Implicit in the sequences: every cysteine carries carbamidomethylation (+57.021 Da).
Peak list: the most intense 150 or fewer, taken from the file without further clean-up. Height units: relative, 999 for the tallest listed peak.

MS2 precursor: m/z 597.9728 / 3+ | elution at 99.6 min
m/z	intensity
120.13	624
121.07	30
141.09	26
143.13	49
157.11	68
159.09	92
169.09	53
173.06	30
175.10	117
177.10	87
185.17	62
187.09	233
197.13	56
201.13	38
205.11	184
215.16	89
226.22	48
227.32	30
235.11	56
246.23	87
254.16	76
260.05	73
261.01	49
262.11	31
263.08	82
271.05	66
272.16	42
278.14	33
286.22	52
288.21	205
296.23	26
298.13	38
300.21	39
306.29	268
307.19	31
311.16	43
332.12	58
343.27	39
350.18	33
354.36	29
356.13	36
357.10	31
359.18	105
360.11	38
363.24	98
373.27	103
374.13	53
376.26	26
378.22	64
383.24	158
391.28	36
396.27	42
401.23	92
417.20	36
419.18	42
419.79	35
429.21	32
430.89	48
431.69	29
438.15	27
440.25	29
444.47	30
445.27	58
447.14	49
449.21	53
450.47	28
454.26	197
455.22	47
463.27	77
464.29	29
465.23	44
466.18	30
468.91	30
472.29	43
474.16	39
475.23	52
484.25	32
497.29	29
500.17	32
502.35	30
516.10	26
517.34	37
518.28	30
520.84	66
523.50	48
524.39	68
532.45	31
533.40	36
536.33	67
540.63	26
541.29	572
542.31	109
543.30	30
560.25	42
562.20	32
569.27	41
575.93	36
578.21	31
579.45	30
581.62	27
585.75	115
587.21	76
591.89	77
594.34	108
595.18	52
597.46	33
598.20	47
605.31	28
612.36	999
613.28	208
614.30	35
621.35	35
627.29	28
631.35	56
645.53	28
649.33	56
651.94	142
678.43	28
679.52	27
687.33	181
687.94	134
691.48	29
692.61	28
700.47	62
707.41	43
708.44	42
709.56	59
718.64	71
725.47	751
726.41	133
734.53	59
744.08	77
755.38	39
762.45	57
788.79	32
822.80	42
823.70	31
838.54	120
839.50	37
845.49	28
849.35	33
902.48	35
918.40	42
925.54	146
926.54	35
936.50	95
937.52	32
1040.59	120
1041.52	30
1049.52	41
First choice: FGTLADFDSLLASAHAR, high
Elemental formula: C80H122N22O25
Calculated monoisotopic mass: 1790.8951 Da
Explained intensity: 53%
Cleavages seen: 15 of 16
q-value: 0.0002
Protein match: Alpha-amylase family glycosyl hydrolase (N4G62_00430, A0ABU5LKN5)
Assigned peaks:
ion	m/z
y_1+	175.10
y_2+	246.23
y_3+	383.24
y_4+	454.26
y_5+	541.29
y_6+	612.36
y_7+	725.47
y_7++	363.24
y_8+	838.54
y_9+	925.54
y_10+	1040.59
y_12++	651.94
y_13++	687.33
b_2+	205.11
b_3+	306.29
b_6+	605.31
b_2-H2O+	187.09
b_3-H2O+	288.21
b_4-H2O+	401.23
a_2+	177.10
a_3+	278.14
y_11++ or y_6-H2O+	594.34
immonium F	120.13
y_4+ isotope	455.22
y_5+ isotope	542.31
y_6+ isotope	613.28
y_7+ isotope	726.41
y_8+ isotope	839.50
y_9+ isotope	926.54
y_10+ isotope	1041.52

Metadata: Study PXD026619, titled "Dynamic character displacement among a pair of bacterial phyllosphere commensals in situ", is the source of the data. Species in the dataset: Rhizobium sp. Leaf68 and Sphingomonas sp. Leaf257. Proteins were subjected to digestion with trypsin. Recorded with HCD fragmentation (instrument: Orbitrap Fusion). Fragment tolerance: 0.5 m/z.